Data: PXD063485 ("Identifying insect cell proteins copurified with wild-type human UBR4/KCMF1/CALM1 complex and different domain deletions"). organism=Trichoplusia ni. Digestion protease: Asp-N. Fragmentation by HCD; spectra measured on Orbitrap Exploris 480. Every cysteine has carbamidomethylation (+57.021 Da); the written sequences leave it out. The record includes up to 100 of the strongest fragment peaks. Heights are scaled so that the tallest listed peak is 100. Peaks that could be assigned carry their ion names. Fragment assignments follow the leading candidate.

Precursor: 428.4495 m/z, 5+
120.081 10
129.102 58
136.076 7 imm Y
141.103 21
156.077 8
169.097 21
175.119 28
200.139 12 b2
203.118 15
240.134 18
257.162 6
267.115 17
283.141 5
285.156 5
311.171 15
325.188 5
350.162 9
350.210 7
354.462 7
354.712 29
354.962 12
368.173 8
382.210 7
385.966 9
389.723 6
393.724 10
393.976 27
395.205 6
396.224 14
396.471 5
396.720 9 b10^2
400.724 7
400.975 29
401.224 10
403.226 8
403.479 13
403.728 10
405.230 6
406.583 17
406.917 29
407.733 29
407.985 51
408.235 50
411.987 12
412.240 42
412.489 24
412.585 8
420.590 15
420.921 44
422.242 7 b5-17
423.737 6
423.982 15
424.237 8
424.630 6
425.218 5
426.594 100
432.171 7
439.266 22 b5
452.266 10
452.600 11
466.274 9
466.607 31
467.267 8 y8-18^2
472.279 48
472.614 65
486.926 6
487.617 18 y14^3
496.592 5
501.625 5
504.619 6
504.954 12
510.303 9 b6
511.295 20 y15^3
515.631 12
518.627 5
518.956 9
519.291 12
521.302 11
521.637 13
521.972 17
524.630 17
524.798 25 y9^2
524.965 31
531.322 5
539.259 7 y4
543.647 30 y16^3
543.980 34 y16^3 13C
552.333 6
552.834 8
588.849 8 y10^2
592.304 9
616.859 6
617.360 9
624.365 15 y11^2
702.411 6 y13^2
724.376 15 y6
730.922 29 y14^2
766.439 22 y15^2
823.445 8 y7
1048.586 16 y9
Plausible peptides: {"AKPAAAPAGGVAKPKVGKSRNY": "very strong"}
Modifications: none | Formula: C95H160N30O26 | Calculated mass: 2137.2120 Da | Mass error: -0.4 ppm | Matched intensity: 20% | Bonds covered: 13 of 21 | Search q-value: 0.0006 | Source protein: Large ribosomal subunit protein eL6 (LOC113503104, A0A7E5WJ27) | Location: 10-31 | Measured neutral mass: 2137.211 Da | Residues the ladder does not order: A1-K2, P3-A5, P14-K15, G17-K18, S19-Y22